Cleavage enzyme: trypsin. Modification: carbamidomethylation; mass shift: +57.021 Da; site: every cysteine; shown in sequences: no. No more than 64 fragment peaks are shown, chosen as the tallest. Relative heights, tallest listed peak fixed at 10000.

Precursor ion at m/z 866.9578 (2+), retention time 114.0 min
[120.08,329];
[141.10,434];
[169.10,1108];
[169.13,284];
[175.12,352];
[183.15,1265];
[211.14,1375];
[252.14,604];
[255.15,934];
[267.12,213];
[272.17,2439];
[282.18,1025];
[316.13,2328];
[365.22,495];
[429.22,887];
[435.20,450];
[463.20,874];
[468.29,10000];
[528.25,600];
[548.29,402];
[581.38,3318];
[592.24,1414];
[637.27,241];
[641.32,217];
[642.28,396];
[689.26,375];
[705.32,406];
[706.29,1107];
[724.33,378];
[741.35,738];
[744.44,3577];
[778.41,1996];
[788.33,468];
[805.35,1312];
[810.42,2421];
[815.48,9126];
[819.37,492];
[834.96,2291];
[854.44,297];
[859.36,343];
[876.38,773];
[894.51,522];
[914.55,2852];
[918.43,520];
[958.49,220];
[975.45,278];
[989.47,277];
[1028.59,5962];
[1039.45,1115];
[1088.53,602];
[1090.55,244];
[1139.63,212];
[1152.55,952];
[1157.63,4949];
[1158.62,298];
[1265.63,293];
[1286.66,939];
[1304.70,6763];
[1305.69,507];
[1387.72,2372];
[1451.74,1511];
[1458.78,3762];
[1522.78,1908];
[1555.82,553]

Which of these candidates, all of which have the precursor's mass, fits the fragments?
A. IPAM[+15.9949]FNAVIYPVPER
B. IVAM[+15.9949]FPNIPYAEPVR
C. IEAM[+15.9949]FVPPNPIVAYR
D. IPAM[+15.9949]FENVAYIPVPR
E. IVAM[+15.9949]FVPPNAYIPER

D: IPAM[+15.9949]FENVAYIPVPR. The matched b and y ions number 9 for A, 2 for B, 2 for C, 21 for D and 2 for E.

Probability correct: 99%
Fragment matches: 468.29 -> y4 | 815.48 -> y7 | 1304.70 -> y11 | 1028.59 -> y9 | 1157.63 -> y10 | 1458.78 -> y13-CH4SO | 744.44 -> y6 | 581.38 -> y5 | 914.55 -> y8 | 272.17 -> y2 | 810.42 -> y14²⁺ | 316.13 -> int PAM[+15.9949] | 834.96 -> prec-CH4SO²⁺ | 778.41 -> y14-CH4SO²⁺ | 1522.78 -> y13 | 1451.74 -> y12 | 592.24 -> int PAM[+15.9949]FE | 211.14 -> b2 | 183.15 -> a2 | 169.10 -> int PA | 706.29 -> int PAM[+15.9949]FEN | 282.18 -> b3 | 1152.55 -> b10 | 255.15 -> y2-NH3 | 429.22 -> b4 | 463.20 -> int PAM[+15.9949]F | 1555.82 -> y14-CH4SO | 365.22 -> b4-CH4SO | 819.37 -> b7 | 141.10 -> int PA-CO | 705.32 -> b6 | 175.12 -> y1 | 120.08 -> imm. F | 854.44 -> b8-CH4SO | 1265.63 -> b11 | 989.47 -> b9 | 1139.63 -> y10-H2O